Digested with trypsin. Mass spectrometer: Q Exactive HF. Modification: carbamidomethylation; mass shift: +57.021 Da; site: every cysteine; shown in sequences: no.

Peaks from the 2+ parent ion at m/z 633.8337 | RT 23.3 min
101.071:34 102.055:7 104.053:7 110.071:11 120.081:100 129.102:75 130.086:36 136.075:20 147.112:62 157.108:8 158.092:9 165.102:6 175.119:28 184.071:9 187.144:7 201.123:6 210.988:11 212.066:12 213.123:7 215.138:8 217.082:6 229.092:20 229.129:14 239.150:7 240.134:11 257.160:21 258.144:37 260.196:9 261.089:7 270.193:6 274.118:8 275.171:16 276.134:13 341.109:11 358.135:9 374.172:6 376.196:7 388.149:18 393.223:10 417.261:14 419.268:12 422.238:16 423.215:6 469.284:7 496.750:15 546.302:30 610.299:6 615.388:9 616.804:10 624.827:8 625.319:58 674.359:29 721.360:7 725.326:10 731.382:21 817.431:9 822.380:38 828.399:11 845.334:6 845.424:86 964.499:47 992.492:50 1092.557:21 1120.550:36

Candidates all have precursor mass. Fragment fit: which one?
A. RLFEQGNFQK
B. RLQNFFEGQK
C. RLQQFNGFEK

A - RLFEQGNFQK.

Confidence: almost certain
Peak assignments: imm. Q at 101.071; imm. E at 102.055; imm. F at 120.081; y(1)-H2O at 129.102; y(1)-NH3 at 130.086; y(1) at 147.112; y(2)-H2O at 257.160; y(2)-NH3 at 258.144; b(2) at 270.193; y(2) at 275.171; internal FQ at 276.134; b(3) at 417.261; y(3) at 422.238; b(7)^2 at 423.215; b(8)^2 at 496.750; b(4) at 546.302; precursor-H2O^2 at 624.827; precursor-NH3^2 at 625.319; b(5) at 674.359; y(6) at 721.360; b(6) at 731.382; a(7) at 817.431; b(7)-NH3 at 828.399; b(7) at 845.424; a(8) at 964.499; b(8) at 992.492; a(9) at 1092.557; b(9) at 1120.550